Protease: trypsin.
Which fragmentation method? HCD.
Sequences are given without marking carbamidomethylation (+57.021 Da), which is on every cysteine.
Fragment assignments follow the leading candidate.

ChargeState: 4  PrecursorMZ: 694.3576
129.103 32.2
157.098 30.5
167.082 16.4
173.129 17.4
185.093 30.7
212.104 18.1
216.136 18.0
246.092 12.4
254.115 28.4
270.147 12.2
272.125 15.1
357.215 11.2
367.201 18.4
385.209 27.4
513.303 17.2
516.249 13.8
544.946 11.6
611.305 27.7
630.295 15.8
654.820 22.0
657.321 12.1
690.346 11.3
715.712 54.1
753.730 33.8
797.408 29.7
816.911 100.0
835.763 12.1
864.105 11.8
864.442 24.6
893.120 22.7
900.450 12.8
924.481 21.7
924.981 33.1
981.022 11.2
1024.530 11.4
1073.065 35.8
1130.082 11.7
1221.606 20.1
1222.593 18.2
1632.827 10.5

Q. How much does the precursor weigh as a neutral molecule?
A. Result 2773.401 Da; calc: (m/z − 1.00728) × 4.

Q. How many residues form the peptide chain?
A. 27 residues long.

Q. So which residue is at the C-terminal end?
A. That is lysine (K).

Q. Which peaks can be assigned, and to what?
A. 657.321: y7+ | 900.450: y9+ +SR | 1221.606: y12+ +PSH | 611.305: y12++ | 654.820: y13++ +S | 1632.827: y16+ +PNI | 816.911: y16++ | 544.946: y16+++ | 924.481: y18++ +SK | 981.022: y19++ +L | 1024.530: y20++ +S | 1073.065: y21++ +P | 715.712: y21+++ | 1130.082: y22++ +N | 753.730: y22+++ | 797.408: y23+++ +M | 864.105: y25+++ +SL | 893.120: y26+++ +S | 185.093: b2+ +PS | 272.125: b3+ +S | 385.209: b4+ +L | 516.249: b5+ +M | 630.295: b6+ +N | 129.103: y1-H2O+ | 167.082: b2-H2O+ | 254.115: b3-H2O+ | 367.201: b4-H2O+ | 1222.593: b12-NH3+ | 157.098: a2+ | 357.215: a4+ | 212.104: internal NP | 216.136: internal SK | 246.092: internal MN | 513.303: internal PSLSK | 864.442: y25+++ iso1 | 924.981: y18++ iso1

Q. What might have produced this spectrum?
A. PSSLMNPSLSKPNISPSHSRPPGGSDK
Confidence: high

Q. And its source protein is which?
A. Mediator of RNA polymerase II transcription subunit 1 (MED1, Q15648), residues 1178 to 1204.

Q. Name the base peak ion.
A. That peak, m/z 816.911, is y16++: the last 16 residues (PNISPSHSRPPGGSDK), charge 2+.

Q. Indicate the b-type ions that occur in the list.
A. b2, b3, b4, b5 and b6.

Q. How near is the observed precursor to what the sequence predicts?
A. m/z calculated: 694.3527. Resulting error: +7.0 ppm.